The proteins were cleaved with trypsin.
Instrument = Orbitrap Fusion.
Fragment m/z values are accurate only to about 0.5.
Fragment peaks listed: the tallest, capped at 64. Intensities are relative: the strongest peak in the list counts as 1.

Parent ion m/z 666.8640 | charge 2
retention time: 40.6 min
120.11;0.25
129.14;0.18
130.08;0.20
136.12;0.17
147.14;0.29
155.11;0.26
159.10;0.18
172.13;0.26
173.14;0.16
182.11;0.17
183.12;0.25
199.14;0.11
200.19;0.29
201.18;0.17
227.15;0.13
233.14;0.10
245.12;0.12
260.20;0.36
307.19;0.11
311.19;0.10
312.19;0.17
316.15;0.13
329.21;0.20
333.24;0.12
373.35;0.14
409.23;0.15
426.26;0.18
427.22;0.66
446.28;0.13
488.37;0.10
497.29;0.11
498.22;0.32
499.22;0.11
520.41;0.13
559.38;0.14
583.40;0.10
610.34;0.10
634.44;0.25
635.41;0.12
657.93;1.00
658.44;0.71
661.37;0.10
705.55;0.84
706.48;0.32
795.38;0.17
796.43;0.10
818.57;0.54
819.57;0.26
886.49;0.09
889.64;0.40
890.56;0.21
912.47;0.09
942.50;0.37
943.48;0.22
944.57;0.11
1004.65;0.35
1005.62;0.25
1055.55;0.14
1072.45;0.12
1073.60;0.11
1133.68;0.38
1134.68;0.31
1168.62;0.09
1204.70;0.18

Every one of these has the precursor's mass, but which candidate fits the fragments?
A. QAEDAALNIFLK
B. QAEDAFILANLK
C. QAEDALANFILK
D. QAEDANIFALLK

Answer: C
Series b and y, matched ions: 12 for A, 10 for B, 14 for C and 11 for D.

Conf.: very high, 99%
Fragment assignments:
y1	147.14
y2	260.20
y3	373.35
y4	520.41
y5	634.44
y6	705.55
y7	818.57
y8	889.64
y9	1004.65
y10	1133.68
y11	1204.70
b2	200.19
b3	329.21
y1-H2O	129.14
b2-H2O	182.11
b2-NH3	183.12
b3-H2O	311.19
b3-NH3	312.19
b4-H2O	426.26
b4-NH3	427.22
b5-H2O	497.29
b5-NH3	498.22
b6-H2O	610.34
b8-H2O	795.38
b9-H2O	942.50
b10-H2O	1055.55
b11-H2O	1168.62
a2	172.13
precursor-H2O++	657.93
imm. F	120.11
b5-NH3 13C	499.22
y5 13C	635.41
y6 13C	706.48
y7 13C	819.57
y8 13C	890.56
y9 13C	1005.62
y10 13C	1134.68